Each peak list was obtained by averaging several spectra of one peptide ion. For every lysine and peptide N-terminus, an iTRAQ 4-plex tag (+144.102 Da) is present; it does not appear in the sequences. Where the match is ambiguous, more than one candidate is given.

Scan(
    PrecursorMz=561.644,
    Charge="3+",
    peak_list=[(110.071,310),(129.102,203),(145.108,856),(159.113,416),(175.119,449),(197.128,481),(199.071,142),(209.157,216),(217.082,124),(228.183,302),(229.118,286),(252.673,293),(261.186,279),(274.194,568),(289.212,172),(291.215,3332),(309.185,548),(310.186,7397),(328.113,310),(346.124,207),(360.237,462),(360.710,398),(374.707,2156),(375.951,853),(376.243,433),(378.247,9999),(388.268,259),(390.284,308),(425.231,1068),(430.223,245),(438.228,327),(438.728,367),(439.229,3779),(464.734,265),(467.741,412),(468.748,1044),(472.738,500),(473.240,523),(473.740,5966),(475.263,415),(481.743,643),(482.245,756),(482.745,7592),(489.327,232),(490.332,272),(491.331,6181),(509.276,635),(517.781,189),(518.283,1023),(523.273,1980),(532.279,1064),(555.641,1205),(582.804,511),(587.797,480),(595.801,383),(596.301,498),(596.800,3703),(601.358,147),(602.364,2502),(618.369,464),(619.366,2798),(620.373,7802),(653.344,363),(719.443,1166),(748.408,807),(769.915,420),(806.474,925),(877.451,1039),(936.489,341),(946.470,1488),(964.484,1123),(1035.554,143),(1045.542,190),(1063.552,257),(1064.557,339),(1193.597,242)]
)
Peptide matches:
1) KSDEESVEISK, probability 99%
Monoisotopic mass: 1681.9100 Da; Cleavages seen: 10 of 10
Matched peaks: 145.108 cleaved tag; 199.071 ES-H2O internal; 209.157 b1²⁺; 217.082 ES internal; 229.118 VE internal; 252.673 b2²⁺; 291.215 y1; 310.186 b3²⁺; 328.113 EES-H2O internal; 346.124 EES internal; 360.237 y2-H2O; 374.707 b4²⁺; 378.247 y2; 430.223 b5-H2O²⁺; 439.229 b5²⁺; 473.740 b6-H2O²⁺; 482.745 b6²⁺; 491.331 y3; 523.273 b7-H2O²⁺; 532.279 b7²⁺; 555.641 p-H2O³⁺; 587.797 b8-H2O²⁺; 596.800 b8²⁺; 601.358 b3-H2O; 602.364 y4-H2O; 619.366 b3; 620.373 y4; 653.344 b9²⁺; 719.443 y5; 748.408 b4; 806.474 y6; 877.451 b5; 936.489 a6; 946.470 b6-H2O; 964.484 b6; 1035.554 a7; 1045.542 b7-H2O; 1063.552 b7; 1064.557 y8

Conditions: Sample: Plasmodium falciparum. Fragmentation type: HCD.